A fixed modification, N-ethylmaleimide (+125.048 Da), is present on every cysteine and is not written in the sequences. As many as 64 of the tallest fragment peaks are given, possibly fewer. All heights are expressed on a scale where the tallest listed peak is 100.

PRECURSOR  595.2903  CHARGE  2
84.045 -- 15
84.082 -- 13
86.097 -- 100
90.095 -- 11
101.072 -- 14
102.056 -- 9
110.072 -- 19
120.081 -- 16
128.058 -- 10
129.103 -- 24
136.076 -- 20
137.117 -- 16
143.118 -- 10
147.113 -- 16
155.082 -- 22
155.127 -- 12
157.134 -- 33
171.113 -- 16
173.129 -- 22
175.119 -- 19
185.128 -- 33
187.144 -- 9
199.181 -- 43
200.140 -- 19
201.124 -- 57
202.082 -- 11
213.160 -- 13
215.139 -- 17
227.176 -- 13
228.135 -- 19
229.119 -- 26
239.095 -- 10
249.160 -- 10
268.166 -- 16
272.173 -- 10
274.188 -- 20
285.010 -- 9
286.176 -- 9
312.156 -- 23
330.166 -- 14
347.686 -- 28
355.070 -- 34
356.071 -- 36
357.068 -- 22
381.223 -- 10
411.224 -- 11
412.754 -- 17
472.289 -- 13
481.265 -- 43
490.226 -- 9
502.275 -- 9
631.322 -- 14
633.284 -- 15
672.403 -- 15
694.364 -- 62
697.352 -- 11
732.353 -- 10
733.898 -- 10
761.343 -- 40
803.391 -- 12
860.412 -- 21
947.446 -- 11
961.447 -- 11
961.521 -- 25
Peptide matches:
1. DLTVQDEDVR (confidence 0.99)
Mods: none; Formula: C48H80N14O21; Calculated mass: 1188.5622 Da; Mass error: +3.2 ppm; Share of listed intensity explained: 30%; Bonds covered: 6 of 9; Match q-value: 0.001; Protein's organism: Drosophila melanogaster; Measured neutral mass: 1188.566 Da
Fragment matches:
| m/z | ion |
|---|---|
| 175.119 | y1 |
| 274.188 | y2 |
| 633.284 | y5 |
| 761.343 | y6 |
| 860.412 | y7 |
| 229.119 | b2 |
| 330.166 | b3 |
| 312.156 | b3-H2O |
| 411.224 | b4-H2O |
| 201.124 | a2 |
| 84.045 | immonium E-H2O |
| 86.097 | immonium L/I |
| 101.072 | immonium Q |
| 102.056 | immonium E |

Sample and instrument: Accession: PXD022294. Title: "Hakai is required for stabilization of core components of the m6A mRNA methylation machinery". Species: Drosophila melanogaster. Digest: trypsin. MS2 spectra: HCD, acquired on Q Exactive Plus.